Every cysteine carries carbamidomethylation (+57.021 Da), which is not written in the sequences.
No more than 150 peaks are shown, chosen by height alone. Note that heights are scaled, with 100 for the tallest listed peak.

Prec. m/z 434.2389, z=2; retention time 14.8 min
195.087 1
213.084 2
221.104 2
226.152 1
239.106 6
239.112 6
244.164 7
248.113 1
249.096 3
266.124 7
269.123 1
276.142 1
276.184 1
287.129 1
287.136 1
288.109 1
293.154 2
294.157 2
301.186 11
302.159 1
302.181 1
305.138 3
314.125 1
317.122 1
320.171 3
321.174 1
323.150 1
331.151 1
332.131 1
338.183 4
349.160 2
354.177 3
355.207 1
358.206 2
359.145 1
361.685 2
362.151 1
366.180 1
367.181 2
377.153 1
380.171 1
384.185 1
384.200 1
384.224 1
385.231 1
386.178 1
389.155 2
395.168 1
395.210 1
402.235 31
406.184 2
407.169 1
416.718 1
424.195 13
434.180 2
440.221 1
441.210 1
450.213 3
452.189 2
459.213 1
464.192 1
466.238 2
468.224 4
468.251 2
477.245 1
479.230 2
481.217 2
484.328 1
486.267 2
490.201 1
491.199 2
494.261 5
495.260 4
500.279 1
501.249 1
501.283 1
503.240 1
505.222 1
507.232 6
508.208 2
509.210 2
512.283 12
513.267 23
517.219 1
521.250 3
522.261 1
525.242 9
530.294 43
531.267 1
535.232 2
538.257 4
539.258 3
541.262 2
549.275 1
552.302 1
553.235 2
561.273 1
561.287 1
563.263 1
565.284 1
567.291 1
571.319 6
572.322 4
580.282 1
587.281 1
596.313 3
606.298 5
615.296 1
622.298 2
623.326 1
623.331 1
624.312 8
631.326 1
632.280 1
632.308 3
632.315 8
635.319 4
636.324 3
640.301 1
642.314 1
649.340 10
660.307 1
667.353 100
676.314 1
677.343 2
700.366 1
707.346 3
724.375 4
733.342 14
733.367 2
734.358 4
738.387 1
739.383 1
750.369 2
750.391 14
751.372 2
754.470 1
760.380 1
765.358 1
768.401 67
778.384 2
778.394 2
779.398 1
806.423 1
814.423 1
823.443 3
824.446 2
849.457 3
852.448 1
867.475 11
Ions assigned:
244.164,y2+
301.186,y3+
402.235,y4+
530.294,y5+
667.353,y6+
768.401,y7+
338.183,b3+
466.238,b4+
567.291,b5+
624.312,b6+
384.224,y4-H2O+
512.283,y5-H2O+
513.267,y5-NH3+
649.340,y6-H2O+
750.391,y7-H2O+
320.171,b3-H2O+
549.275,b5-H2O+
606.298,b6-H2O+
596.313,a6+
221.104,int(TH-H2O)
239.112,int(TH)
266.124,int(HQ)
269.123,int(QTG-H2O)
287.136,int(QTG)
424.195,int(HQTG)
321.174,b3-H2O+ 13C
Peptide call: VTHQTGPK
Chance of being right: 99%
Could also be: nothing close
Molecular formula: C37H62N12O12; Calculated monoisotopic mass: 866.4610 Da; Precursor error: +2.6 ppm; Bond coverage: 6 of 7; Species: Caulobacter vibrioides; Residues whose order the peaks leave open: P7-K8

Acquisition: Sample: Caulobacter vibrioides NA1000. Recorded for this sample: strain: NA1000; material: whole cells. Cleaved with trypsin. Acquisition was done on timsTOF Pro.